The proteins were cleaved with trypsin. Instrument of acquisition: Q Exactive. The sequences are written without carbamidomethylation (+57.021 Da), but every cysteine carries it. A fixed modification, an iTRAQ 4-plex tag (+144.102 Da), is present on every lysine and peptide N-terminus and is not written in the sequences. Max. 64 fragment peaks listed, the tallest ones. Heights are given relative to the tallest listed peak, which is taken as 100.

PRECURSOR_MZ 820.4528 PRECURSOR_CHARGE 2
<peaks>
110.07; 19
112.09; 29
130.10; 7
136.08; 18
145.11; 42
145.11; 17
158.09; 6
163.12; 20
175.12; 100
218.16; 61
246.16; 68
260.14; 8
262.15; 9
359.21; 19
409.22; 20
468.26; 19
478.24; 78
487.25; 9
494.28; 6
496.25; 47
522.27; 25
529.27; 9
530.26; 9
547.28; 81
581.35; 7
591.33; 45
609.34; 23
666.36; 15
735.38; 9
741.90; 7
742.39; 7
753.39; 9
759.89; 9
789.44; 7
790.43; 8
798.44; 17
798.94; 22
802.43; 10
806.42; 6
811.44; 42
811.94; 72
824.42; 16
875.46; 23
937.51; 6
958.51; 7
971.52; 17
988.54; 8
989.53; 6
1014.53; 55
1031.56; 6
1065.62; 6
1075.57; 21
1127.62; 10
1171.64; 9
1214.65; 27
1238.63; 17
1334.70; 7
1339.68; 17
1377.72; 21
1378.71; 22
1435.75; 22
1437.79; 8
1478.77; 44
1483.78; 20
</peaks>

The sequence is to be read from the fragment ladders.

The precursor ion (m/z 820.4528, charge 2+) has a neutral mass of 1638.891 Da.

Start at 19.018 (water plus a proton) and follow the y series from the C-terminus:
y1 175.12: +156.10 = R
y2 262.15: +87.03 = S
y 547.28: +285.13 = a gap, perhaps E + R, or V + W
y 1031.56: +484.28 = a gap that this step does not resolve
Interval from the last y ion to the full peptide (MH+): 608.34 = a gap that this step does not resolve

Beginning at a proton (1.007), read the b ions from the N-terminus:
b1 246.16: +245.15 = T with the terminal +144.10
b2 409.22: +163.06 = Y
b3 496.25: +87.03 = S
b4 609.34: +113.09 = L/I
b5 666.36: +57.02 = G
b6 753.39: +87.03 = S
b7 824.42: +71.03 = A
b8 937.51: +113.09 = L/I

The complement of y 547.28 lies 156.12 from b 937.51: R

The steps fix TYSLGSALR<285.13>SR, where a mass stands for residues that they leave open. L stands for leucine or isoleucine, which have the same mass.

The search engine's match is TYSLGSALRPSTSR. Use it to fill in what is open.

PST accounts for the 285.13 gap (calc. 285.132).
Calculated mass 1638.881 Da; observed 1638.891 Da.

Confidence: 99%
Explained peaks: 112.09 -> imm R-NH3, 136.08 -> imm Y, 145.11 -> cleaved tag, 158.09 -> y(1)-NH3, 175.12 -> y(1), 218.16 -> a(1), 246.16 -> b(1), 262.15 -> y(2), 409.22 -> b(2), 468.26 -> a(3), 478.24 -> b(3)-H2O, 496.25 -> b(3), 529.27 -> y(5)-H2O, 530.26 -> y(5)-NH3, 547.28 -> y(5), 581.35 -> a(4), 591.33 -> b(4)-H2O, 609.34 -> b(4), 666.36 -> b(5), 735.38 -> b(6)-H2O, 753.39 -> b(6), 806.42 -> b(7)-H2O, 811.44 -> precursor-H2O++, 811.94 -> precursor-NH3++, 824.42 -> b(7), 937.51 -> b(8), 1014.53 -> y(10)-NH3, 1031.56 -> y(10), 1127.62 -> y(11)-NH3, 1214.65 -> y(12)-NH3, 1377.72 -> y(13)-NH3, 1378.71 -> y(13)-NH3 13C